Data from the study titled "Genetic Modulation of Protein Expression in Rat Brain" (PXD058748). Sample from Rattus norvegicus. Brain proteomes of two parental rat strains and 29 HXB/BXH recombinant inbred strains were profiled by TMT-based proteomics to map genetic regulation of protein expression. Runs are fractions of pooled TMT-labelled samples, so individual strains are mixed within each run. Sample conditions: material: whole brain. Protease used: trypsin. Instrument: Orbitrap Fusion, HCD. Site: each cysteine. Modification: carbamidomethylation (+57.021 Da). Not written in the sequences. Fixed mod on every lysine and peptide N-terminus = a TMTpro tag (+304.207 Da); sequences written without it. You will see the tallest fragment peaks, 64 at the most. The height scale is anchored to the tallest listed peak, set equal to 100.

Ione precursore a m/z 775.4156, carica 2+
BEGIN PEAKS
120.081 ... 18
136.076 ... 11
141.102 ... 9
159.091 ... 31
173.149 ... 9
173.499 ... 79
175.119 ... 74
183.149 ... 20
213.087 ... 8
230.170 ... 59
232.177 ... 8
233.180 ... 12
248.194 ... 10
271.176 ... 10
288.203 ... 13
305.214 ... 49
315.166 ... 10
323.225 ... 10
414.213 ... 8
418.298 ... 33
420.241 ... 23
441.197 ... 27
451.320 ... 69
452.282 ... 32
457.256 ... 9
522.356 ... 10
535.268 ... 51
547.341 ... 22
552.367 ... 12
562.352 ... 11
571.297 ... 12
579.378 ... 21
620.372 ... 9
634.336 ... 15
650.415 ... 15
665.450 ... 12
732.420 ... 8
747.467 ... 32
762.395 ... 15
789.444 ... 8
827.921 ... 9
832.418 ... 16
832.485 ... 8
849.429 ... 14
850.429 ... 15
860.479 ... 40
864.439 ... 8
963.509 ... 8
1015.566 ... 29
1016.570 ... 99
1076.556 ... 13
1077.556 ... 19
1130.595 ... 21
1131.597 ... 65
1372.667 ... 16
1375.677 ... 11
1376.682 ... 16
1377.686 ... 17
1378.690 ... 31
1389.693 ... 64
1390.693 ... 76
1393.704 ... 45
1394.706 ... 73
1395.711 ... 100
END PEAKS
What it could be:
#1 DDVQSINWLR, very strong
Mods: only the fixed ones | Molecular formula: C62[13C]7H109N17[15N]2O21 | Backbone bonds with an ion: 8 of 9 | Measured neutral mass: 1548.817 Da
Peak labels: imm. W (159.091), y(1) (175.119), y(2)-17 (271.176), y(2) (288.203), intact tag (305.214), b(1) (420.241), y(3)-17 (457.256), b(2) (535.268), y(4)-17 (571.297), b(3) (634.336), b(4) (762.395), b(5) (849.429), y(8) (1015.566), b(7) (1076.556), y(9) (1130.595)